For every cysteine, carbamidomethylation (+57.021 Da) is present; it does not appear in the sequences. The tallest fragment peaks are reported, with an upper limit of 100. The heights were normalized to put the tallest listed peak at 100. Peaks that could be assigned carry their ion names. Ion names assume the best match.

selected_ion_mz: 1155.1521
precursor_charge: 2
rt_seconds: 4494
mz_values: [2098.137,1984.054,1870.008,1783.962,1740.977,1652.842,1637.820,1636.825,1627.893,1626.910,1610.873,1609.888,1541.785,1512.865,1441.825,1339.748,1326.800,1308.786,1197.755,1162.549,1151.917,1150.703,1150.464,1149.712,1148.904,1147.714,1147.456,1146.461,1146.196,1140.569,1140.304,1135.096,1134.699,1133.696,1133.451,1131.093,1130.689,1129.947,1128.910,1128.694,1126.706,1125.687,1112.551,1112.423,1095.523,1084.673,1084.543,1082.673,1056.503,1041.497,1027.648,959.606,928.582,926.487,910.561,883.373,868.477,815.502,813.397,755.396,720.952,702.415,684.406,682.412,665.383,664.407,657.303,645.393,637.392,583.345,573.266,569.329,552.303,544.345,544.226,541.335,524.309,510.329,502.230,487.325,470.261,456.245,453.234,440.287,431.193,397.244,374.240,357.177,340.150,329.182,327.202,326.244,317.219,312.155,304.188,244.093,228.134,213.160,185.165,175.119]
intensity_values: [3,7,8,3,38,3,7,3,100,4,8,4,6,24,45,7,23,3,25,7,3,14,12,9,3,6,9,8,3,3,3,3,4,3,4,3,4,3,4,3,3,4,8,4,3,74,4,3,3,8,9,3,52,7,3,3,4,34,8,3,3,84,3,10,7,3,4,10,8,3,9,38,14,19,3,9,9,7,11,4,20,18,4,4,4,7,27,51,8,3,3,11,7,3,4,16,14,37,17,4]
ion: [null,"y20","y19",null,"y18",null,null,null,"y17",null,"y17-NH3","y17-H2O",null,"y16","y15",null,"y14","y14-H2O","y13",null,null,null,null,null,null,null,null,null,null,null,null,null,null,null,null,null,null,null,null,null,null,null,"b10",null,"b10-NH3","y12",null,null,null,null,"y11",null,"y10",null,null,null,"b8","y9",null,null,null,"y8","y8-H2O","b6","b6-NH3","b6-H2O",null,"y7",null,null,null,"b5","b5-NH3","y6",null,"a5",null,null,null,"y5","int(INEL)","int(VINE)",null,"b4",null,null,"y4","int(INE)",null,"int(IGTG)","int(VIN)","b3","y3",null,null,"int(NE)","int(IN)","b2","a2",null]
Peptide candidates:
  LVINELN[Deamidated]ADEIGVLIGTGIGGLK - confident, 99%
Mods: deamidation on N7
Explained intensity: 75%
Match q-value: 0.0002
Taxon: Synechocystis sp.
Stretches of unproven order: L1-V2, G21-K23

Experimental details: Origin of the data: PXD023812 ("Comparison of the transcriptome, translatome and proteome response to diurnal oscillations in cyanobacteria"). The sample was taken from Synechocystis sp. PCC 6803 substr. GT-I. Experimental condition: strain: PCC 6803 substrain GT-I; material: cells; medium: BG-11; setting: turbidostat photobioreactor, artificial day-night light regime, 7% CO2. The peptides result from digestion with trypsin. Instrument and fragmentation method: Q Exactive HF, HCD.